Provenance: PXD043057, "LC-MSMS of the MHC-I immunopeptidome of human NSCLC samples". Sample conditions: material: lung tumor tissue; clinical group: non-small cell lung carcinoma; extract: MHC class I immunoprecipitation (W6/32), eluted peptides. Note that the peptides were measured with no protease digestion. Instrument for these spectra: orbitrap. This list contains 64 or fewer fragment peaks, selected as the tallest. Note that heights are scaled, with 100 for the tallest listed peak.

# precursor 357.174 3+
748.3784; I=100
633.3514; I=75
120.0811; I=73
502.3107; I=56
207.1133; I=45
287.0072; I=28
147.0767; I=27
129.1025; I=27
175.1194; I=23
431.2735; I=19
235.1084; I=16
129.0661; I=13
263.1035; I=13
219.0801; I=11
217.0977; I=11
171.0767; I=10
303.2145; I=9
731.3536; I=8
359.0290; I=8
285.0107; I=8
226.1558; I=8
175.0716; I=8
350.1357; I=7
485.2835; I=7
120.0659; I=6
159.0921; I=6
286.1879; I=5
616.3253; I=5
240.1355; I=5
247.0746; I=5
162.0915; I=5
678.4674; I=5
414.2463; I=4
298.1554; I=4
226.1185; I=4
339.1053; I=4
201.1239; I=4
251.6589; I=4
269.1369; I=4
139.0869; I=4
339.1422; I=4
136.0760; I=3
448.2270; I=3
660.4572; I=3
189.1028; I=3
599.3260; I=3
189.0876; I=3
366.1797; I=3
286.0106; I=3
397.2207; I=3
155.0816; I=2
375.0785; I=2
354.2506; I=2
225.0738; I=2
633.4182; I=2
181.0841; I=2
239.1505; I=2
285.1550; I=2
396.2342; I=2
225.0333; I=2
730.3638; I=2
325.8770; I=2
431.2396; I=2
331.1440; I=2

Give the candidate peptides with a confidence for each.
SSFDMAQKR - confident, 99%

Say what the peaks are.
- 175.1194: y1
- 303.2145: y2
- 431.2735: y3
- 502.3107: y4
- 251.6589: y4(2+)
- 633.3514: y5
- 748.3784: y6
- 448.2270: y7(2+)
- 175.0716: b2
- 286.1879: y2-17
- 414.2463: y3-17
- 485.2835: y4-17
- 616.3253: y5-17
- 730.3638: y6-18
- 731.3536: y6-17
- 366.1797: y6-17(2+)
- 147.0767: a2
- 207.1133: int(SF-28)
- 217.0977: int(SF-18)
- 219.0801: int(DM-28)
- 235.1084: int(SF)
- 247.0746: int(DM)
- 263.1035: int(FD)
- 331.1440: int(MAQ)
- 350.1357: int(SFD)
- 120.0811: F immonium

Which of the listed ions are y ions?
y1, y2, y3, y4, y5, y6 and y7.

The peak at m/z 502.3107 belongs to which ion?
The ion y4 accounts for m/z 502.3107: the last 4 residues (AQKR), charge 1+.

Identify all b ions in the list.
b2.

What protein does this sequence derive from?
Regulator of G-protein signaling 5 (RGS5, O15539), residues 149 to 157.